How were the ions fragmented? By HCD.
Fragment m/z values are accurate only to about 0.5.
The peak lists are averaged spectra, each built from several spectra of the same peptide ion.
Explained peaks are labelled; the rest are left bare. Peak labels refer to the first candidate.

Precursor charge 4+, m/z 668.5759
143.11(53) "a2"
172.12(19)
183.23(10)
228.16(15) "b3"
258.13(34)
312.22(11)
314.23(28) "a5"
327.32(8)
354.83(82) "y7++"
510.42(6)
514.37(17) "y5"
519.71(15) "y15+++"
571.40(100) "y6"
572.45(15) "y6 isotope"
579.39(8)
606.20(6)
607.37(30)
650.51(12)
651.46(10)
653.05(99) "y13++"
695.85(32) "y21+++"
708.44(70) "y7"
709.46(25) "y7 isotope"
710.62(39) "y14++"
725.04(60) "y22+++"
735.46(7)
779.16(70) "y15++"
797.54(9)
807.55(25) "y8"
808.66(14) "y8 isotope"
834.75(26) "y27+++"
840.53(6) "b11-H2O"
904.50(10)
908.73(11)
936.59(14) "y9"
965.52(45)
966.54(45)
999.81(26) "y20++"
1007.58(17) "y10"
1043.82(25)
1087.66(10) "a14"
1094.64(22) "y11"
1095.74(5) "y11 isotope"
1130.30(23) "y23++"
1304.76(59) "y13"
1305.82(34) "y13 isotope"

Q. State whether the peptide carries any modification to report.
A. Negative.

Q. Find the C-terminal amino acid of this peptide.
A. Residue: arginine (R).

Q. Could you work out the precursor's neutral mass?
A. 2670.274 Da. Working: subtract the proton mass 1.00728 from the m/z, then multiply by 4.

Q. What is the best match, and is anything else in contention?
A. VAGGGASSSSPSAVHDPLSAEVHGGGQPR (prob. 99%)

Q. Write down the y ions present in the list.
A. y5, y6, y7, y8, y9, y10, y11, y13, y14, y15, y20, y21, y22, y23 and y27.

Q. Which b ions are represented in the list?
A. b3.

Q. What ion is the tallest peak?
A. The signal at m/z 571.40 corresponds to y6, namely the last 6 residues (GGGQPR), charge 1+.

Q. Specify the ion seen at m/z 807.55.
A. What appears at m/z 807.55 is y8, namely the last 8 residues (VHGGGQPR), charge 1+.